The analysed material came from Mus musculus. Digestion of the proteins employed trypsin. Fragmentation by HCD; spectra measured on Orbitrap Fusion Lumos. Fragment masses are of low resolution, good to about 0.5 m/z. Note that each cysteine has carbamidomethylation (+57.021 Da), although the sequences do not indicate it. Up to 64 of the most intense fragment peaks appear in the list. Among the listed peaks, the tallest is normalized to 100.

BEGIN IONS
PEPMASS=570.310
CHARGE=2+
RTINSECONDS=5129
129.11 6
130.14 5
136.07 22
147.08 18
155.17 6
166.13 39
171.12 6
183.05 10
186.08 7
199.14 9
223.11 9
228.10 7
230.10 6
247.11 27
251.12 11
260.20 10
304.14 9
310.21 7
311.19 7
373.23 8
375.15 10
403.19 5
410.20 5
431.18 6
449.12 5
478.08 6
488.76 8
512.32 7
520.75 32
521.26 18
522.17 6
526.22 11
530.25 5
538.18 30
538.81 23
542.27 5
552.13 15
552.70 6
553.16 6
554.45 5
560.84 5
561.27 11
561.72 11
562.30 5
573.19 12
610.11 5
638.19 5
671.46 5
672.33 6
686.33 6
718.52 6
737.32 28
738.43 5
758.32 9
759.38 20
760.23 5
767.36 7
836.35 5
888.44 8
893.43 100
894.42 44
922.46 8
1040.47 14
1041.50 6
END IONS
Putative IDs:
* VM[Oxidation]GVNSYILK (near certain)
Mods: oxidation on M2 | Elemental formula: C51H86N12O15S | Backbone bonds with an ion: 7 of 9 | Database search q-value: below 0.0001 | Source protein: Ubiquinol-cytochrome c reductase complex assembly factor 1 (Uqcc1, Q9CWU6) | Organism: Mus musculus | Neutral mass: 1138.605 Da | Residues the ladder does not order: N5-Y7
Identified fragments:
m/z 147.08: y1
m/z 260.20: y2
m/z 373.23: y3
m/z 737.32: y6
m/z 893.43: y8
m/z 1040.47: y9
m/z 520.75: y9^2+
m/z 247.11: b2
m/z 304.14: b3
m/z 403.19: b4
m/z 767.36: b7
m/z 129.11: y1-18
m/z 230.10: b2-17
m/z 375.15: a4
m/z 561.27: parent-18^2+
m/z 136.07: Y immonium
m/z 738.43: y6 M+1
m/z 894.42: y8 M+1
m/z 1041.50: y9 M+1